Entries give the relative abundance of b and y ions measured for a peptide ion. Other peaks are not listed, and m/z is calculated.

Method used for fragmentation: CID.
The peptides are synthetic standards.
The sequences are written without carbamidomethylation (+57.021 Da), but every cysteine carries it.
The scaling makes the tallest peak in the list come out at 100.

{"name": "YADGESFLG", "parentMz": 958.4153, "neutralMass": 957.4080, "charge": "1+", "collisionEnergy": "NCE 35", "mz": [350.135,536.199,552.266,609.288,623.231,724.315,770.299,883.383], "intensity": [4.0,18.0,1.0,3.0,12.0,10.0,42.0,100.0], "annotation": ["b3+","b5+","y5+","y6+","b6+","y7+","b7+","b8+"]}

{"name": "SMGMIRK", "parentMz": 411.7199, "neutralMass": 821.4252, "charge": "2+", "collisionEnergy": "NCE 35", "mz": [147.113,219.080,276.101,303.214,368.204,416.298,547.338,604.360,676.327], "intensity": [3.0,12.0,9.0,33.0,16.0,8.0,7.0,100.0,8.0], "annotation": ["y1+","b2+","b3+","y2+","y6++","y3+","y4+","y5+","b6+"]}

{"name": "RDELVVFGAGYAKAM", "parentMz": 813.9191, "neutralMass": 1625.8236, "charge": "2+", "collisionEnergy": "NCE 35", "mz": [272.135,349.190,356.178,384.689,401.178,420.228,458.223,458.748,494.267,507.758,514.262,522.777,557.292,583.291,604.309,613.330,613.834,639.828,640.312,678.355,711.349,712.399,735.869,739.394,768.371,859.467,915.439,916.489,987.526,1014.508,1044.547,1113.576,1207.611,1226.660,1278.648,1355.703,1406.743], "intensity": [2.0,6.1,1.0,2.0,6.1,8.2,2.0,4.1,3.1,3.1,6.1,3.1,2.0,5.1,5.1,21.4,5.1,4.1,6.1,4.1,4.1,35.7,2.0,100.0,16.3,30.6,16.3,13.3,20.4,11.2,18.4,3.1,27.5,3.1,53.1,3.1,3.1], "annotation": ["b2+","y3+","y7++","y8++","b3+","y4+","y9++","b8++","b9++","y10++","b4+","b10++","y11++","y5+","b11++","b5+","y12++","b12++","y6+","y13++","y7+","b6+","y14++","b14++","y8+","b7+","y9+","b8+","b9+","y10+","b10+","y11+","b11+","y12+","b12+","y13+","b13+"]}

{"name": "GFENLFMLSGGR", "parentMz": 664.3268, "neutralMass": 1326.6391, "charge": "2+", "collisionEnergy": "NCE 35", "mz": [205.097,232.140,289.162,334.140,376.194,448.183,489.278,497.761,561.267,562.282,620.318,635.816,708.335,767.387,839.376,880.471,952.460,994.514,1039.492,1096.513,1123.556,1153.535], "intensity": [3.0,3.0,25.0,2.0,63.0,4.0,39.0,2.0,41.0,20.0,52.0,68.0,14.0,100.0,14.0,11.0,33.0,16.0,24.0,3.0,5.0,2.0], "annotation": ["b2+","y2+","y3+","b3+","y4+","b4+","y5+","y9++","b5+","y10++","y6+","y11++","b6+","y7+","b7+","y8+","b8+","y9+","b9+","b10+","y10+","b11+"]}

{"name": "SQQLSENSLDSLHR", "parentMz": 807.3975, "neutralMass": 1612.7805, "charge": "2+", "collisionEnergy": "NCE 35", "mz": [312.178,344.156,425.262,457.241,512.294,535.765,544.273,579.281,627.321,635.823,673.315,699.852,740.405,763.882,787.358,827.437,874.390,941.480,987.474,1070.522,1102.501,1157.555,1189.533,1270.639,1302.617,1398.697,1439.676], "intensity": [15.6,15.6,7.8,15.6,54.7,1.6,4.7,4.7,37.5,3.1,6.2,40.6,20.3,9.4,12.5,35.9,4.7,48.4,4.7,39.1,15.6,100.0,1.6,35.9,4.7,10.9,17.2], "annotation": ["y2+","b3+","y3+","b4+","y4+","y9++","b5+","y10++","y5+","y11++","b6+","y12++","y6+","y13++","b7+","y7+","b8+","y8+","b9+","y9+","b10+","y10+","b11+","y11+","b12+","y12+","b13+"]}

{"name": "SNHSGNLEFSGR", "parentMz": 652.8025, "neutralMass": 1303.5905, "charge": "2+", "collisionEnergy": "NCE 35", "mz": [232.140,319.172,339.141,426.173,466.241,483.195,537.236,552.265,565.747,595.283,597.238,609.286,708.367,710.322,822.410,839.364,879.432,966.464,986.433,1073.465,1103.523,1130.486], "intensity": [2.0,4.1,7.1,8.2,18.4,1.0,3.1,100.0,3.1,13.3,5.1,7.1,6.1,6.1,7.1,10.2,29.6,49.0,4.1,1.0,5.1,1.0], "annotation": ["y2+","y3+","b3+","b4+","y4+","b5+","b10++","y10++","b11++","y5+","b6+","y11++","y6+","b7+","y7+","b8+","y8+","y9+","b9+","b10+","y10+","b11+"]}